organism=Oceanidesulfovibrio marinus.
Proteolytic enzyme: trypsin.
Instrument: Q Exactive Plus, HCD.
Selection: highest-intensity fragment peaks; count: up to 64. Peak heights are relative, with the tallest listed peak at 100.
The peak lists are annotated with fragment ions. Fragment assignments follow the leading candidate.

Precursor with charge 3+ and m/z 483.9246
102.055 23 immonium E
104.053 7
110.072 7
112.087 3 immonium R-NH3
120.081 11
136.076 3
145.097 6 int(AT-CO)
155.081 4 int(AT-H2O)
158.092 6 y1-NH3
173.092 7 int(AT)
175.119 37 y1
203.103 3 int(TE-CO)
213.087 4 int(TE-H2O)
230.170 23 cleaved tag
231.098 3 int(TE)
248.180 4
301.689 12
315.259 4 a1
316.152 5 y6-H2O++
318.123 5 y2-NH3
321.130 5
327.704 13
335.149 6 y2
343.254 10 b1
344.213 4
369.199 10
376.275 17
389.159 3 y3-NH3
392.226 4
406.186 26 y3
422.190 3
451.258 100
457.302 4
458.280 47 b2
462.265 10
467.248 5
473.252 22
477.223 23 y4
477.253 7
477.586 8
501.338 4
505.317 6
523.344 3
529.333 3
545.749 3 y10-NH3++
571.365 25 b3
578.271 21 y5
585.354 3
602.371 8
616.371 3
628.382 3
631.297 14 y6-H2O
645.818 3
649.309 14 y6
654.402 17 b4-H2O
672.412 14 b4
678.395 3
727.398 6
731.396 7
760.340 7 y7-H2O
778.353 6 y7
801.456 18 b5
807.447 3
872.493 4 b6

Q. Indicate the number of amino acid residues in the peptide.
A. Residues: 11.

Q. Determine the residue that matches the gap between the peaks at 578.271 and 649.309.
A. Peak-to-peak difference 71.038; matches alanine (A), residue mass 71.037.

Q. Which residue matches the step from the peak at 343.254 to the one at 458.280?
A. The gap equals 115.026 and corresponds to aspartate (D), which has a residue mass of 115.027.

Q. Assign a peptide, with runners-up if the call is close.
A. [+229.1629]-LDITEATAAC[+57.0215]R
Confidence in the match: 0.99
Alternative assignments: nothing close

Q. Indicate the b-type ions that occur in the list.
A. b1, b2, b3, b4, b5 and b6.